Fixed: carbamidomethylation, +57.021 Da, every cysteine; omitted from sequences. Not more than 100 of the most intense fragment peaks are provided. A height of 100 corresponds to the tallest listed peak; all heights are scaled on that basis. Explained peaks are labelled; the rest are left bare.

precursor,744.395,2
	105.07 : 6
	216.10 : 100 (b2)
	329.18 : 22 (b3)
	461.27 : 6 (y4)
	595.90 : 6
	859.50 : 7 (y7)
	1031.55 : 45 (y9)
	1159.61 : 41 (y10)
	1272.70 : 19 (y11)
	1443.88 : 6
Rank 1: SQIQGDELRVQSK (probable, 90%)
Calculated monoisotopic mass: 1486.7740 Da
Share of listed intensity explained: 93%
Bond coverage: 5 of 12
Precursor neutral mass: 1486.775 Da
Order taken from the database: S1-Q2, G5-D6, E7-R9, V10-K13

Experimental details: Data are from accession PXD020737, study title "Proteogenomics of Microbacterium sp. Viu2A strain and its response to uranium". Source species: Microbacterium sp. Protease for the digest: trypsin. Mass spectrometer: Q Exactive HF.